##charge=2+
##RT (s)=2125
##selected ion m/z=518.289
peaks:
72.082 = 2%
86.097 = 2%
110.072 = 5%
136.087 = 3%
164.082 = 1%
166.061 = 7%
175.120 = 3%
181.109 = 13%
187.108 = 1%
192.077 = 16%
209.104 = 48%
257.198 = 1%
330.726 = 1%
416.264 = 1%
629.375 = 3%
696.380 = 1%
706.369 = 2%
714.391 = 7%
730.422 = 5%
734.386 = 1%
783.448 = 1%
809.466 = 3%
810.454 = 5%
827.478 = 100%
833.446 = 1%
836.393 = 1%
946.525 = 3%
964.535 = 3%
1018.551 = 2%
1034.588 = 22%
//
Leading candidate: AHPTNVQRL
Reliability: 99%
Close rivals: none close
Molecular formula: C44H74N16O13; Calculated monoisotopic mass: 1034.5621 Da; Matched intensity: 73%; Cleavages seen: 5 of 8; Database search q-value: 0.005; Organism: Homo sapiens
Peaks accounted for: imm V (72.082) | imm L/I (86.097) | imm H (110.072) | a2+ (181.109) | b2+ (209.104) | y3+ (416.264) | y5+ (629.375) | int(PTNVQR) (696.380) | y6+ (730.422) | y7-H2O+ (809.466) | y7-NH3+ (810.454) | y7+ (827.478) | y8-H2O+ (946.525) | y8+ (964.535)

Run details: The analysed material came from Homo sapiens. Experimental condition: extract: MHC class I immunoprecipitated peptides. Protease digestion: not performed. The mass spectrometer was orbitrap.